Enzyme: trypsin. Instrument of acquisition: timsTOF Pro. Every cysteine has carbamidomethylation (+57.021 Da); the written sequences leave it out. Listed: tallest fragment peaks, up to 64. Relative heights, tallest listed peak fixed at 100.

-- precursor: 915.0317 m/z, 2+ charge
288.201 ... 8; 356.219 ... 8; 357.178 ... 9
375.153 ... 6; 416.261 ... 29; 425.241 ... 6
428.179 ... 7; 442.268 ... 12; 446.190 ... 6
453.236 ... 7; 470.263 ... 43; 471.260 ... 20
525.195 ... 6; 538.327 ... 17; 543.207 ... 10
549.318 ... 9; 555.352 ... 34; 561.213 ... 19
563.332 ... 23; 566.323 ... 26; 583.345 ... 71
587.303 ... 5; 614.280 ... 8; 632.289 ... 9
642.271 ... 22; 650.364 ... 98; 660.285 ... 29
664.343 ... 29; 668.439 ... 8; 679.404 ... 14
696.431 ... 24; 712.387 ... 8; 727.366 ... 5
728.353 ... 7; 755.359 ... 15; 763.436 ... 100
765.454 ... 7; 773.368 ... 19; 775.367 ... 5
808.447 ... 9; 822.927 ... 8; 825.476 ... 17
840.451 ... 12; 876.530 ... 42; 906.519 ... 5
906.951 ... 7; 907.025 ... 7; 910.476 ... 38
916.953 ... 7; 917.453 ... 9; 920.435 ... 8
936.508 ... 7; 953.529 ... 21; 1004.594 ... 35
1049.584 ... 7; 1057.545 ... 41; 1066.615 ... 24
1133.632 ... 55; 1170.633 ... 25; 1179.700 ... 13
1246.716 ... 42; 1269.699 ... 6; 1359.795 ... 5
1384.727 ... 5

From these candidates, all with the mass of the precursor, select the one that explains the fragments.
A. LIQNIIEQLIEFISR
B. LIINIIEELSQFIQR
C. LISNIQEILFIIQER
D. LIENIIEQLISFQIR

D. Matches (b and y ions) = 0 for A, 2 for B, 0 for C and 18 for D.

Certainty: 0.99
Peak identities:
- y2, 288.201
- y3, 416.261
- y4, 563.332
- y5, 650.364
- y6, 763.436
- y7, 876.530
- y8, 1004.594
- y9, 1133.632
- y10, 1246.716
- y11, 1359.795
- b3, 356.219
- b4, 470.263
- b5, 583.345
- b6, 696.431
- b7, 825.476
- b8, 953.529
- b9, 1066.615
- b10, 1179.700
- b4-NH3, 453.236
- b5-NH3, 566.323
- b6-NH3, 679.404
- b7-NH3, 808.447
- b8-NH3, 936.508
- b9-NH3, 1049.584
- a4, 442.268
- a5, 555.352
- a6, 668.439
- parent-NH3²⁺, 906.519
- int IEN, 357.178
- parent-NH3²⁺+i, 907.025